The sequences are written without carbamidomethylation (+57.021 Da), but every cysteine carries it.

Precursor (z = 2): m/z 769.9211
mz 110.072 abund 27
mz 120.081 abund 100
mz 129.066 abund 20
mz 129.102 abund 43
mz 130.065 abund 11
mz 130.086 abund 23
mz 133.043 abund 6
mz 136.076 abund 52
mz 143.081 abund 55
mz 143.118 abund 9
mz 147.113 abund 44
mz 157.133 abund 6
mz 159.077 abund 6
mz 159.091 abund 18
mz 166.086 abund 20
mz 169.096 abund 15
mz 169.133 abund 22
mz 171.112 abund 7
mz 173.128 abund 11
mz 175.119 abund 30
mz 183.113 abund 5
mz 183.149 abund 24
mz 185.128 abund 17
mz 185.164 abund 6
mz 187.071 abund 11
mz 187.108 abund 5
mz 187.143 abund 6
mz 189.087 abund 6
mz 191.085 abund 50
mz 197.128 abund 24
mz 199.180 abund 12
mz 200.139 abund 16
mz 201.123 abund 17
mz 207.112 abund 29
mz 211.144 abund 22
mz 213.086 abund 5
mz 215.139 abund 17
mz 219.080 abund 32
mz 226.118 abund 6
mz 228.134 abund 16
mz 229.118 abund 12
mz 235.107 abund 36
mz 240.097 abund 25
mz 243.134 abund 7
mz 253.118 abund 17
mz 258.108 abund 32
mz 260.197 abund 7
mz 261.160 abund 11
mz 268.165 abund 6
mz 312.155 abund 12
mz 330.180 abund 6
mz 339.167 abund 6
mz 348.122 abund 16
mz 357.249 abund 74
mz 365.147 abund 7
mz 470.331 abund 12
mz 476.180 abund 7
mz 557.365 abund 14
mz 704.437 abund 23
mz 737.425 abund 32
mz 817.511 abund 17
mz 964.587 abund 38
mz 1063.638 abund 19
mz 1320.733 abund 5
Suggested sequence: SMEQVFLFSLPIK
Assignment confidence: confident
PTMs: none
Chemical formula: C73H115N15O19S
Mass error: +4.0 ppm
Share of listed intensity explained: 39%
Bond coverage: 11 of 12
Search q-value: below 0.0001
Precursor neutral mass: 1537.828 Da
Stretches of unproven order: S1-M2
Annotation:
ion	m/z
immonium F	120.081
y1-H2O	129.102
y1-NH3	130.086
y1	147.113
a2	191.085
b2	219.080
y2	260.197
b3	348.122
y3	357.249
y4	470.331
b4	476.180
y5	557.365
y6	704.437
y7	817.511
y8	964.587

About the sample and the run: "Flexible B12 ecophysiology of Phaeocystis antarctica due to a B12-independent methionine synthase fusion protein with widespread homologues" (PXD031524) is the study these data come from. Sample organism: Phaeocystis antarctica. Protein digestion was performed with trypsin. Recorded on Q Exactive.